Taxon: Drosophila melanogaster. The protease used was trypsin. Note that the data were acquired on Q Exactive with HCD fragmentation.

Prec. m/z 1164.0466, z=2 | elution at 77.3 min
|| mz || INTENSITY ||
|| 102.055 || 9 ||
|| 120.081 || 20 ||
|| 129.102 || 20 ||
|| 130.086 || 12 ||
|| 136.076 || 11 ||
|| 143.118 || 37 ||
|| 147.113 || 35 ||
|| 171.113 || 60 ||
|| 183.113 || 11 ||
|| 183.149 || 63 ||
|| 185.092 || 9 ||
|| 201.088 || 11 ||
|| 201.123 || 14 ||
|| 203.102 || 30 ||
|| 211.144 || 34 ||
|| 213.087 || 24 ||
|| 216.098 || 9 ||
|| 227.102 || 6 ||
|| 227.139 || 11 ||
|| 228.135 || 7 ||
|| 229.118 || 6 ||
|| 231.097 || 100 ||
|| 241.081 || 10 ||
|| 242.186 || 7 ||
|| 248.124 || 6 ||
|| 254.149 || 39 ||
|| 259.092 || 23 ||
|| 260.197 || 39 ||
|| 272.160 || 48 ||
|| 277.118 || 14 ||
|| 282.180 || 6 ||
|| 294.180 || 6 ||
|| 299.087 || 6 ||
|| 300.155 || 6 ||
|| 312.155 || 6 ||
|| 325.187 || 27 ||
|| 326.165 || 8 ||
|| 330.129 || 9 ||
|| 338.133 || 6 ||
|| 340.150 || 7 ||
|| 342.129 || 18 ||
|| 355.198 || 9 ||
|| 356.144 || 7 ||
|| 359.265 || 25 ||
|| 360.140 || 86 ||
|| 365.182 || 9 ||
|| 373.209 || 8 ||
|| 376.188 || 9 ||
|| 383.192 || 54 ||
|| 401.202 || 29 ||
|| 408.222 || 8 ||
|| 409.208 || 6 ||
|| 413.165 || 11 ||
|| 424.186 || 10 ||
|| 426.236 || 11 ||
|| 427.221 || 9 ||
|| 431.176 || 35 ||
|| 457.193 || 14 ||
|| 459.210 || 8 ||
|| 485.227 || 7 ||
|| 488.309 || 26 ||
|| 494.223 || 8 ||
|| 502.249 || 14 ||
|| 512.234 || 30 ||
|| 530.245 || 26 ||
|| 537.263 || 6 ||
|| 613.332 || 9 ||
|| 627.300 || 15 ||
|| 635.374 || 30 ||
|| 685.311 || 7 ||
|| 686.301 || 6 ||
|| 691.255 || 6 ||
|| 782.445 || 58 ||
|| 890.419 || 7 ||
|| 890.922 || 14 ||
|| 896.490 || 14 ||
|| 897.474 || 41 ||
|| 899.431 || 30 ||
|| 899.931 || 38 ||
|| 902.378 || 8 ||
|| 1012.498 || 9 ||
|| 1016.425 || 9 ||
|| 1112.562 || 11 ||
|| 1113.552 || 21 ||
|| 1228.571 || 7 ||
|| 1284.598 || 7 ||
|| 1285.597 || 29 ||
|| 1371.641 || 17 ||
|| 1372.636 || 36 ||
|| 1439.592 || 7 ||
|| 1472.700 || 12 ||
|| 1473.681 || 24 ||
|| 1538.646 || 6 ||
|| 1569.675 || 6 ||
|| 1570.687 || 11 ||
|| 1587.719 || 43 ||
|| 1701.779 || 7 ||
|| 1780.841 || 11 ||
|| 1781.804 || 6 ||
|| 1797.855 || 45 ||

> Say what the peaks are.
147.11: y1+ +K
260.20: y2+ +L
359.27: y3+ +V
488.31: y4+ +E
635.37: y5+ +F
782.45: y6+ +F
897.47: y7+ +N(deam)
1012.50: y8+ +D
1113.55: y9+ +T
1228.57: y10+ +D
1285.60: y11+ +G
1372.64: y12+ +S
1473.68: y13+ +T
1587.72: y14+ +N
1797.86: y16+ +PI
899.43: y16++
171.11: b2+ +AV
272.16: b3+ +T
401.20: b4+ +E
530.25: b5+ +E
627.30: b6+ +P
129.10: y1-H2O+
130.09: y1-NH3+
242.19: y2-H2O+
1570.69: y14-NH3+
1780.84: y16-NH3+
890.42: y16-H2O++
890.92: y16-NH3++
254.15: b3-H2O+
383.19: b4-H2O+
512.23: b5-H2O+
143.12: a2+
373.21: a4+
502.25: a5+
183.11: internal VT-H2O
183.15: internal PI-CO
201.12: internal VT
203.10: internal TE-CO
211.14: internal PI
213.09: internal TE-H2O
216.10: internal NT
227.10: internal EP
228.14: internal IN
229.12: internal EV
231.10: internal TE
241.08: internal EE-H2O
259.09: internal EE
277.12: internal FE
325.19: internal PIN
338.13: internal EEP-H2O
342.13: internal TEE-H2O
356.14: internal EEP
360.14: internal TEE
376.19: internal FEV
424.19: internal FFE
426.24: internal PINT
457.19: internal TEEP
459.21: internal VTEE
102.06: imm(E)
120.08: imm(F)
899.93: y16++ 13C

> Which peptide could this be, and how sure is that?
  AVTEEPINTSGDTDN(deam)FFEVLK	high

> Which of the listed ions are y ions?
y1, y2, y3, y4, y5, y6, y7, y8, y9, y10, y11, y12, y13, y14 and y16.

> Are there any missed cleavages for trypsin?
No site was missed.

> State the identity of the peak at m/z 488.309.
m/z 488.309: y4+, the last 4 residues (EVLK), charge 1+.

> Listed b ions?
b2, b3, b4, b5 and b6.